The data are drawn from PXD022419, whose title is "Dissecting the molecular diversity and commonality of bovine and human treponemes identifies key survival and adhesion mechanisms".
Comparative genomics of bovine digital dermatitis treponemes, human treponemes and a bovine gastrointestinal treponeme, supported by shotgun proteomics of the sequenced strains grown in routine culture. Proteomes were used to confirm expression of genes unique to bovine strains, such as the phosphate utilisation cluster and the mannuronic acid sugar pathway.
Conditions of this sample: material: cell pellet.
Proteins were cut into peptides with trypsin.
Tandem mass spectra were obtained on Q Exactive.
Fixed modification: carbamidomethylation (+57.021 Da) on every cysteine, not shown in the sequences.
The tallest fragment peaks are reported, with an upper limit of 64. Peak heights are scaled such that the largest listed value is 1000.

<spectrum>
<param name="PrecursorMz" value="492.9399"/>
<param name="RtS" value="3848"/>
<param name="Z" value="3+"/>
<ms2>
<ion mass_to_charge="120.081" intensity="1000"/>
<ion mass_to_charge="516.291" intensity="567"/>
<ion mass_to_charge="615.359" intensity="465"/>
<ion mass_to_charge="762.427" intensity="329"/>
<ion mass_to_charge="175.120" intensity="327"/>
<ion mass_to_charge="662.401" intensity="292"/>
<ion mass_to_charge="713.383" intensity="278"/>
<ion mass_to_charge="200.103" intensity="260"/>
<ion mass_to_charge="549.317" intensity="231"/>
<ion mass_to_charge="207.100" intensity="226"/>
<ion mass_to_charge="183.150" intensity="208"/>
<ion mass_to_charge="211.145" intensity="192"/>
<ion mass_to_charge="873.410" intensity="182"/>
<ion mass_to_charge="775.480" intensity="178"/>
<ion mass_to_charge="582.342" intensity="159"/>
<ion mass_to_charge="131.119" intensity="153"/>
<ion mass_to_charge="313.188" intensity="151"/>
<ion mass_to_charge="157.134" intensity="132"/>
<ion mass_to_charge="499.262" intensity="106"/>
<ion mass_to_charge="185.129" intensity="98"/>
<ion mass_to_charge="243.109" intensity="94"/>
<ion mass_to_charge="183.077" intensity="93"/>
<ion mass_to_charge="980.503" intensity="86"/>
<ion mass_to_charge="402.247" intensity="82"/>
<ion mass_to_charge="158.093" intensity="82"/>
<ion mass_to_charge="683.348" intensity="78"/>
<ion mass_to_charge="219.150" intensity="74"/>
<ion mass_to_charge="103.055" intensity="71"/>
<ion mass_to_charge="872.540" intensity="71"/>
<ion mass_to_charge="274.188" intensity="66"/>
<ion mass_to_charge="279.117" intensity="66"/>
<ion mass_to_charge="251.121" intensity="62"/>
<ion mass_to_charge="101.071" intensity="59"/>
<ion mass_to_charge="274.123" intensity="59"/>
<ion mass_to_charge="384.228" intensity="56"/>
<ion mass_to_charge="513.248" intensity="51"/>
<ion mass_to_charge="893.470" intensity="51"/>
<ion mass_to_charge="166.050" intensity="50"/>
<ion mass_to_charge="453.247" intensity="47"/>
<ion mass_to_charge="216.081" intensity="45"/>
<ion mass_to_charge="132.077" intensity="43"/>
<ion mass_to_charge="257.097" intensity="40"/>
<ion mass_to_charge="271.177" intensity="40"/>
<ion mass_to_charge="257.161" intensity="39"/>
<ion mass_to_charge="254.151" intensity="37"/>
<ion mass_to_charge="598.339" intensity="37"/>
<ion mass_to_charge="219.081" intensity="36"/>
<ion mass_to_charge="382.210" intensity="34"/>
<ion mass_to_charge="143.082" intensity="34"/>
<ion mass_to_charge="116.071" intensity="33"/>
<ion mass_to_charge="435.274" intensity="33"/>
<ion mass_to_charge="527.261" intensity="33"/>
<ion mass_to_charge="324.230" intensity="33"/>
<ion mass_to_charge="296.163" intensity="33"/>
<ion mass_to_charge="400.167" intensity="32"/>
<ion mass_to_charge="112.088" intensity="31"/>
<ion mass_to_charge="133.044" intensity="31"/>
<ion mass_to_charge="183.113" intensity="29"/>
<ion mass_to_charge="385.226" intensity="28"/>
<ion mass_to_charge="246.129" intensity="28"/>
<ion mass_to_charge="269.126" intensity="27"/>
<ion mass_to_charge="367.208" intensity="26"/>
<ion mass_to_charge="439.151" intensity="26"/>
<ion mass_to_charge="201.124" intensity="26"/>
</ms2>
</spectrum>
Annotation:
y1 +R 175.120
y2 +V 274.188
y3 +Q 402.247
y4 +N 516.291
y5 +V 615.359
y6 +F 762.427
y7 +M 893.470
y8 +S 980.503
b2 +AQ 200.103
b3 +L 313.188
b4 +A 384.228
y1-NH3 158.093
y2-NH3 257.161
y4-NH3 499.262
y5-NH3 598.339
b2-NH3 183.077
b3-NH3 296.163
internal LA-CO 157.134
internal LS-H2O 183.113
internal LA 185.129
internal LS 201.124
internal SM 219.081
internal NQ 243.109
internal MF-CO 251.121
internal MF 279.117
Imm-Q 101.071
Imm-R-NH3 112.088
Imm-F 120.081
Putative peptide: AQLALSMFVNQVR 0.99
Mods: none; Theoretical neutral mass: 1475.7919 Da; Explained intensity: 58%; Bonds covered: 11 of 12; Protein match: Acetate kinase (ackA, A0A0B7H073); Location: 297-309
Likely also present: LCMFFLR, 2+, precursor 493.75. Ions: b2 274.123, y3 435.274, y4 582.342, y5 713.383, y6 873.410